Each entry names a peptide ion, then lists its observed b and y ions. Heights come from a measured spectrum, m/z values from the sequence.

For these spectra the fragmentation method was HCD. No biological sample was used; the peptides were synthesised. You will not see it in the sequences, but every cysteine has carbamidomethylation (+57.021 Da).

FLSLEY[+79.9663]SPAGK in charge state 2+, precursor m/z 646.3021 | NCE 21
204.134	5	y2
261.160	52	b2
348.192	20	b3
372.224	5	y4
416.168	1	y7^2
459.256	6	y5
461.276	5	b4
472.710	4	y8^2
516.226	29	y9^2
572.768	9	y10^2
590.318	6	b5
702.286	24	y6
831.328	36	y7
833.348	3	b6
920.380	2	b7
944.412	21	y8
1031.444	100	y9
1088.470	4	b9
1144.529	2	y10
1145.491	1	b10

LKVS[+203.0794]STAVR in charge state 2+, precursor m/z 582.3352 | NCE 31
175.119	20	y1
242.186	100	b2
341.255	45	b3
345.224	8	y3
446.272	10	y4
525.793	9	y8^2
533.304	32	y5
823.416	25	y6
922.484	56	y7

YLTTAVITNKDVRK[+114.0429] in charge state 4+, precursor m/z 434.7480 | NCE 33
131.081	2	y1^2
258.666	10	y3^2
261.156	15	y1
277.155	50	b2
316.180	1	y4^2
378.202	9	b3
380.227	14	y5^2
417.257	14	y2
437.249	27	y6^2
487.773	79	y7^2
516.325	100	y3
544.315	73	y8^2
550.287	12	b5
593.849	45	y9^2
629.367	66	y10^2
631.352	77	y4
649.356	3	b6
679.891	33	y11^2
730.415	10	y12^2
759.447	38	y5
873.490	35	y6
974.538	68	y7
1087.622	22	y8
1186.690	3	y9